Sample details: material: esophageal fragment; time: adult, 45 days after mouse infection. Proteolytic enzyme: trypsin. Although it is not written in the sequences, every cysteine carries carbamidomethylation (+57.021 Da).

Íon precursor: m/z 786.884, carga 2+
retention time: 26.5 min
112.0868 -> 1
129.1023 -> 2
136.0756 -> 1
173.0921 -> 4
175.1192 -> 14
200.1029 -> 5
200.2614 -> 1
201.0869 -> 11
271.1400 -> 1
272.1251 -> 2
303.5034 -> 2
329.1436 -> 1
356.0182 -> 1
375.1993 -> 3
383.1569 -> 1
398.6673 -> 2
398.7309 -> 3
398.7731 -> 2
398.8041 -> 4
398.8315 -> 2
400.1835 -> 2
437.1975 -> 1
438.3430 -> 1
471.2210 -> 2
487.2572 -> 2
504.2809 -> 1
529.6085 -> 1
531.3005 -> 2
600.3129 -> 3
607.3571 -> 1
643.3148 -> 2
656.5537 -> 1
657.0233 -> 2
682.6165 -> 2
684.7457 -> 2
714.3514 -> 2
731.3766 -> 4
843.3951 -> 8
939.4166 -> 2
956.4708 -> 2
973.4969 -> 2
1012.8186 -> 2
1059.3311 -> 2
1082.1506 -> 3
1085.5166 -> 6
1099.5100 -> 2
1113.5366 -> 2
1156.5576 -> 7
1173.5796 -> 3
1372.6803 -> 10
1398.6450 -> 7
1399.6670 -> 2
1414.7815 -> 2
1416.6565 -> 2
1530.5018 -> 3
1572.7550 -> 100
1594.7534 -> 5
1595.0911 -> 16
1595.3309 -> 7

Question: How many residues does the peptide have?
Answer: Length: 14 residues.

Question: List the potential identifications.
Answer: AEAQAEIEAERAER
Certainty: very high
Lower-ranked matches: none close

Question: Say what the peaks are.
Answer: 112.0868 is immonium R-NH3, 173.0921 is a2, 175.1192 is y1, 201.0869 is b2, 271.1400 is internal-AQA, 272.1251 is b3, 329.1436 is internal-EAQ, 375.1993 is y3, 383.1569 is b4-NH3, 400.1835 is b4, 471.2210 is b5, 487.2572 is y8^2, 531.3005 is y4, 643.3148 is y5-NH3, 714.3514 is y6-NH3, 731.3766 is y6, 843.3951 is y7-NH3, 956.4708 is y8-NH3, 973.4969 is y8, 1085.5166 is y9-NH3, 1156.5576 is y10-NH3, 1173.5796 is y10, 1372.6803 is y12, 1398.6450 is b13, 1572.7550 is p